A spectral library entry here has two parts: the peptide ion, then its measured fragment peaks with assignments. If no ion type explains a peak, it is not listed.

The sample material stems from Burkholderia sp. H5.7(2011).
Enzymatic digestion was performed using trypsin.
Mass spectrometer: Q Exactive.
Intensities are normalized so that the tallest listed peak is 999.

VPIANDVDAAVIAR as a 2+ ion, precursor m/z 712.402
169.133 244 (a2)
175.119 274 (y1)
183.149 447 (internal PI-CO)
197.128 484 (b2)
211.144 240 (internal PI)
242.151 48 (internal AAV)
282.182 247 (internal PIA)
310.211 187 (b3)
353.254 45 (a4)
357.177 50 (internal VDAA)
381.250 76 (b4)
511.250 67 (internal PIAND)
529.344 51 (y5)
600.386 242 (y6)
610.317 53 (b6)
662.864 696 (y13^2+)
715.410 329 (y7)
814.484 250 (y8)
824.406 200 (b8)
929.495 205 (y9)
1043.557 468 (y10)
1114.584 999 (y11)
1227.674 376 (y12)
1324.722 54 (y13)
How sure: almost certain

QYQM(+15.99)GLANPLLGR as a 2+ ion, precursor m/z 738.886
136.075 154 (Y immonium)
158.092 46 (y1-NH3)
175.119 150 (y1)
232.139 523 (y2)
264.134 289 (a2)
274.117 316 (b2-H2O)
275.100 60 (b2-NH3)
292.129 227 (b2)
345.223 208 (y3)
402.181 91 (b3-H2O)
403.159 476 (b3-NH3)
420.186 83 (b3)
550.199 168 (b4-NH3)
555.360 692 (y5)
584.816 189 (y11-NH3^2+)
607.216 213 (b5-NH3)
652.375 387 (y6-NH3)
669.397 393 (y6)
720.300 52 (b6-NH3)
730.379 999 (precursor-NH3^2+)
853.526 71 (y8)
910.542 525 (y9)
How sure: almost certain

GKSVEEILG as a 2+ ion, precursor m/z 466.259
72.081 63 (V immonium)
76.040 15 (y1)
84.045 18 (E-H2O immonium)
84.081 94 (K-NH3 immonium)
86.097 999 (L/I immonium)
102.055 26 (E immonium)
159.113 12 (internal SV-CO)
186.123 38 (b2)
187.108 15 (internal SV)
189.123 166 (y2)
199.180 14 (internal IL-CO)
215.140 11 (internal EI-CO)
227.176 12 (internal IL)
243.134 12 (internal EI)
259.091 22 (internal EE)
316.151 19 (internal SVE)
372.177 11 (internal EEI)
372.225 12 (b4)
445.192 47 (internal SVEE)
483.261 14 (b5-H2O)
501.271 22 (b5)
612.301 26 (b6-H2O)
630.308 116 (b6)
715.401 27 (a7)
725.383 38 (b7-H2O)
743.391 137 (b7)
How sure: almost certain